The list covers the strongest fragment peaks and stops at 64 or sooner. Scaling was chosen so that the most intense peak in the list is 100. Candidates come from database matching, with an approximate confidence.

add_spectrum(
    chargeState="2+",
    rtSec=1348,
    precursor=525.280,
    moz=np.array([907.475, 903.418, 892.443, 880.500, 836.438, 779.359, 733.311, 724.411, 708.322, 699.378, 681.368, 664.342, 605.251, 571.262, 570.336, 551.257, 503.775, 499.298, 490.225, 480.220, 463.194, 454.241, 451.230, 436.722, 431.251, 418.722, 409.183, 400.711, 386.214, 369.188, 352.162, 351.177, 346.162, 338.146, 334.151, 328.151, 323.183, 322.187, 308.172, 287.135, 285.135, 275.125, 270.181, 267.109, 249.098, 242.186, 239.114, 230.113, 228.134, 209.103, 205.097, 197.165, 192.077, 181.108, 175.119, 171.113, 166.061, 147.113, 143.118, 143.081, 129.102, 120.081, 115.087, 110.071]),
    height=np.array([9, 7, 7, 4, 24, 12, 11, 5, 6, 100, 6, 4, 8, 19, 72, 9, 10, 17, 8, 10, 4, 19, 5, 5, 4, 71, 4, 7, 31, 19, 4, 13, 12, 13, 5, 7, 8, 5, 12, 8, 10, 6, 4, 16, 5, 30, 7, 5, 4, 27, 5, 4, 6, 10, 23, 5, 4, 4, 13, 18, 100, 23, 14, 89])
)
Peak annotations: 175.119 y1, 386.214 y3, 499.298 y4, 570.336 y5, 699.378 y6, 836.438 y7, 418.722 y7^2+, 907.475 y8, 454.241 y8^2+, 143.081 b1, 351.177 b3, 480.220 b4, 551.257 b5, 664.342 b6, 369.188 y3-NH3, 681.368 y6-H2O, 115.087 a1, 323.183 a3, 181.108 internal AH-CO, 209.103 internal AH, 239.114 internal HE-CO, 249.098 internal HE-H2O, 267.109 internal HE, 338.146 internal AHE, 409.183 internal AHEA, 451.230 internal HEAL, 110.071 H immonium
Sequence: [+43.0058]-VAHEALPNR
ID confidence: firm, 99%
Also possible: none close
Share of listed intensity explained: 62%
Observed mass: 1048.545 Da
Stretches of unproven order: P7-N8

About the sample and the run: The sample originates from Homo sapiens. Frag. method: HCD.